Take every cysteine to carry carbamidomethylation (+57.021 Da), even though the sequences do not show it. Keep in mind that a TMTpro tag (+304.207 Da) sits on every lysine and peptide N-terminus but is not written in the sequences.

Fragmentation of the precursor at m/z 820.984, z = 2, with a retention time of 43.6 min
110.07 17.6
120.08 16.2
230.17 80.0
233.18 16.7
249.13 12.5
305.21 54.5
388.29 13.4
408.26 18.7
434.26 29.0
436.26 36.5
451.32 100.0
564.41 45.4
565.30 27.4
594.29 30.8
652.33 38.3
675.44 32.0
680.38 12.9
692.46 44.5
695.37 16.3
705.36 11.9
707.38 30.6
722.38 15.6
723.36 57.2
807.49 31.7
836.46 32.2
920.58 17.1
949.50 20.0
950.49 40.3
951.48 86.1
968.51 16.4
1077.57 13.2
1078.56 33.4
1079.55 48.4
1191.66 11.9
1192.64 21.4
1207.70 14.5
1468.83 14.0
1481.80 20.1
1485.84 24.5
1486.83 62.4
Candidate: ECLLEQIK
Reliability: 0.99
Next best: n/a
Molecular formula: C60[13C]14H127N13[15N]4O21S
Monoisotopic mass: 1639.9464 Da
Share of listed intensity explained: 33%
Bond coverage: 6 of 7
Neutral mass: 1639.953 Da
Peaks accounted for:
  451.32 y1
  564.41 y2
  692.46 y3
  1207.70 y7
  434.26 b1
  594.29 b2
  707.38 b3
  949.50 b5
  1077.57 b6
  675.44 y3-NH3
  305.21 whole tag
Probable second peptide in the scan: MESALDQLK/2 at m/z 821.97, with b2 565.30, y4 807.49, b5 836.46, y5 920.58, b6 951.48, b7 1079.55

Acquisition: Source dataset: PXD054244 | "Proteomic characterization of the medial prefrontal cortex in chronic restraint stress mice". The sample under study is from Mus musculus. Digestion protease: trypsin. Measurements were performed with Orbitrap Fusion Lumos as the instrument.